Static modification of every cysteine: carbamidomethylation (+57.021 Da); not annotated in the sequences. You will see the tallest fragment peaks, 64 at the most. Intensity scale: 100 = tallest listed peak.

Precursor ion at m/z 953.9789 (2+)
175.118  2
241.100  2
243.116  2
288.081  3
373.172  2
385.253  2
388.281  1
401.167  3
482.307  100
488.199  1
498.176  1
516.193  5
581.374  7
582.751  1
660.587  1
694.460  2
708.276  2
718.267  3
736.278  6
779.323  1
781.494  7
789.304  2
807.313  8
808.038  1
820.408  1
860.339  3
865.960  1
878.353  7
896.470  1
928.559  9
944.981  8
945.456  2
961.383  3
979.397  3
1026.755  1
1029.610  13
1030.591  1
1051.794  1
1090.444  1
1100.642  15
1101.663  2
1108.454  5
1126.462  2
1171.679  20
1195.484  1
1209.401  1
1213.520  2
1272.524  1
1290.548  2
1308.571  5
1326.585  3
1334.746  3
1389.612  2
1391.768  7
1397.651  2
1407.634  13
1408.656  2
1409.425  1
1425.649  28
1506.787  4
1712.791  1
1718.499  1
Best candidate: DGDLDGYAATFSLVPPLR
Probability: 99%
Also possible: none
Chemical formula: C86H131N21O28; Theoretical neutral mass: 1905.9472 Da; Intensity explained: 91%; Bonds covered: 15 of 17; Precursor neutral mass: 1905.943 Da
Assigned peaks: 482.31 (y4) | 1425.65 (b14) | 1171.68 (y11) | 1100.64 (y10) | 1407.63 (b14-18) | 1029.61 (y9) | 928.56 (y8) | 944.98 (prec-18^2+) | 807.31 (b8) | 781.49 (y7) | 1391.77 (y13) | 581.37 (y5) | 878.35 (b9) | 736.28 (b7) | 1308.57 (b13-18) | 1108.45 (b11-18) | 516.19 (b5) | 1506.79 (y14) | 288.08 (b3) | 1334.75 (y12) | 979.40 (b10) | 401.17 (b4) | 860.34 (b9-18) | 1326.59 (b13) | 718.27 (b7-18) | 961.38 (b10-18) | 694.46 (y6) | 789.30 (b8-18) | 1126.46 (b11) | 175.12 (y1) | 1397.65 (a14) | 373.17 (a4) | 385.25 (y3) | 945.46 (prec-17^2+) | 1195.48 (b12-18) | 498.18 (b5-18) | 488.20 (a5) | 896.47 (y17^2+) | 779.32 (a8)

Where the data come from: Fragmentation method: HCD. These are synthetic peptides, not a digest.